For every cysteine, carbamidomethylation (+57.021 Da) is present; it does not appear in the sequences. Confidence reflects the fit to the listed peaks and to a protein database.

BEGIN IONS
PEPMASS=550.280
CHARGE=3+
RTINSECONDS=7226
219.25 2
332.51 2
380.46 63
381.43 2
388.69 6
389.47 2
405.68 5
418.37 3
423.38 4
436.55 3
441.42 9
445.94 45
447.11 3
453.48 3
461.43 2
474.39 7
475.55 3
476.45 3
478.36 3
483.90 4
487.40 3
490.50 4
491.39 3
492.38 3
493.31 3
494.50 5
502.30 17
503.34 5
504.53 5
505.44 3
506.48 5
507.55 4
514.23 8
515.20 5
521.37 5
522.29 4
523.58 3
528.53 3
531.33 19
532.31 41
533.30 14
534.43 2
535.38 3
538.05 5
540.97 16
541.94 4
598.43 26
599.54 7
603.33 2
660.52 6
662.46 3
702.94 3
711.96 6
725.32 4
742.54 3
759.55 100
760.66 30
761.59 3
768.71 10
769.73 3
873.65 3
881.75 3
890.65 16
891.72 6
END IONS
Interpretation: TMLQIGVM(ox)PMLNER
P(correct): 75%
Alternative assignments: TM(ox)LQIGVMPMLNER (25%)
These differ only in where the modification sits.
Source protein: Phospholipid transfer protein (PLTP, P55058)
Location: 416-429
Measured neutral mass: 1647.818 Da
Annotation, assuming the first: 418.37 y3 +NER, 531.33 y4 +L, 662.46 y5 +M, 759.55 y6 +P, 380.46 y6(2+), 474.39 b4, 890.65 b8, 445.94 b8(2+), 475.55 b4 isotope, 760.66 y6 isotope, 891.72 b8 isotope

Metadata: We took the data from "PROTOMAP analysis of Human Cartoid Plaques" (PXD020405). In terms of species, the sample is from Homo sapiens. Experimental condition: material: carotid atherosclerotic plaque tissue; clinical group: carotid atherosclerosis; method: SDS-PAGE in-gel tryptic digest, label-free LC-MS/MS; fraction: gel band 6. Enzyme: trypsin. The experiment used CID for fragmentation. Fragments were measured at unit resolution, so match them within 0.5 m/z.